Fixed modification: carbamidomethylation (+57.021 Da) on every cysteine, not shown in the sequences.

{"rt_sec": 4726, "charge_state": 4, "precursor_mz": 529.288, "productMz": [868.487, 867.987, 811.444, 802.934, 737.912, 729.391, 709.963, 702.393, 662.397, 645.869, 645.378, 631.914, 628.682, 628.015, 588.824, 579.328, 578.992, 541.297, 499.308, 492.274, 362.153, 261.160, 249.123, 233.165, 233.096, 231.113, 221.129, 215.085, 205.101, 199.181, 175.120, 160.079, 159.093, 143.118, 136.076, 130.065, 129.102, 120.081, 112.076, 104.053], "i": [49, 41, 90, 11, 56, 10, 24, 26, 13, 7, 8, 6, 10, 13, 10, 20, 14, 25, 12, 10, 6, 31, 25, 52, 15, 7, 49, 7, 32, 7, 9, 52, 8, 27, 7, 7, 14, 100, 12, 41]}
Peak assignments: y1 +R at 175.120; y5 at 662.397; y9(2+) at 588.824; y10(2+) +L at 645.378; y11(2+) +N at 702.393; y12(2+) +A at 737.912; y12(3+) at 492.274; y13(2+) +F at 811.444; y13(3+) at 541.297; y14(2+) +L at 867.987; y14(3+) at 578.992; y15(3+) +F at 628.015; b2 +MT at 233.096; y12-NH3(2+) at 729.391; y13-NH3(2+) at 802.934; b2-H2O at 215.085; b3-H2O at 362.153; a2 at 205.101; internal-TF-CO at 221.129; internal-TF-H2O at 231.113; internal-FL-CO at 233.165; internal-TF at 249.123; internal-FL at 261.160; immonium M at 104.053; immonium F at 120.081; y14(3+) isotope at 579.328; y14(2+) isotope at 868.487
Peptide candidates:
#1 MTFLFANLKDRDFLVQR: 0.99
Formula: C97H152N26O25S | Calculated monoisotopic mass: 2113.1143 Da | Bond coverage: 9 of 16 | Residues whose order the peaks leave open: M1-T2, K9-D12, F13-Q16

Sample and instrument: organism=Homo sapiens. Conditions of this sample: extract: whole proteome; method: triplex SILAC (light/medium/heavy), basic reversed-phase fractionation, Q Exactive; silac mix: light DMSO, medium lenalidomide 1 uM, heavy lenalidomide 10 uM; fraction: 11. Digestion: trypsin. Which fragmentation method? HCD.